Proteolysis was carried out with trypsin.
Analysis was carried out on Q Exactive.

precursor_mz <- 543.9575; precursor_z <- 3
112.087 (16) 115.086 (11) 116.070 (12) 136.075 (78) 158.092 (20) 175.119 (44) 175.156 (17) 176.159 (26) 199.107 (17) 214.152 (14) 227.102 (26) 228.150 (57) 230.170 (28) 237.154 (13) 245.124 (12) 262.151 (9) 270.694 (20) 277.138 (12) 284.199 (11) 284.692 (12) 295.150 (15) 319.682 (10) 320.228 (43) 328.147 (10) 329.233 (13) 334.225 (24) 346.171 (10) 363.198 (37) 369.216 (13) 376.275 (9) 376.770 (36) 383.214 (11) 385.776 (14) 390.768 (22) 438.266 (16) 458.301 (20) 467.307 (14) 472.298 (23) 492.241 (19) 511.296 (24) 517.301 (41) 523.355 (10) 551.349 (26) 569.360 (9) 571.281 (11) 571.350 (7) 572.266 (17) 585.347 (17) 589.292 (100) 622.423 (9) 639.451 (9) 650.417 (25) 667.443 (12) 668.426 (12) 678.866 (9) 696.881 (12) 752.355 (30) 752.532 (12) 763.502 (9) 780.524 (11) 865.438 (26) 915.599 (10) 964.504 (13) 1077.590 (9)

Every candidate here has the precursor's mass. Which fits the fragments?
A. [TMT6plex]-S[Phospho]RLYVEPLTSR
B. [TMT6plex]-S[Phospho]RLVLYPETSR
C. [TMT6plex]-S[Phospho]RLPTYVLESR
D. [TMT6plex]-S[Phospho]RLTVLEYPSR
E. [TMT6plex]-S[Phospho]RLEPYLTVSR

The answer is [TMT6plex]-S[Phospho]RLVLYPETSR, option B. How many b and y ions match? 6 for A, 12 for B, 5 for C, 5 for D and 5 for E.

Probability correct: 99%
Peak assignments:
| m/z | ion |
|---|---|
| 175.12 | y1 |
| 262.15 | y2 |
| 363.20 | y3 |
| 492.24 | y4 |
| 589.29 | y5 |
| 295.15 | y5^2 |
| 752.36 | y6 |
| 865.44 | y7 |
| 964.50 | y8 |
| 1077.59 | y9 |
| 277.14 | b2^2 |
| 383.21 | b4^2 |
| 158.09 | y1-NH3 |
| 245.12 | y2-NH3 |
| 346.17 | y3-NH3 |
| 571.28 | y5-H2O |
| 572.27 | y5-NH3 |
| 228.15 | b2-H3PO4^2 |
| 284.69 | b3-H3PO4^2 |
| 667.44 | b4-H3PO4 |
| 334.23 | b4-H3PO4^2 |
| 780.52 | b5-H3PO4 |
| 390.77 | b5-H3PO4^2 |
| 472.30 | b6-H3PO4^2 |
| 585.35 | b8-H3PO4^2 |
| 511.30 | precursor-H3PO4^3 |
| 199.11 | int(PE-CO) |
| 227.10 | int(PE) |
| 328.15 | int(PET) |
| 112.09 | imm(R-NH3) |
| 136.08 | imm(Y) |
| 230.17 | intact tag |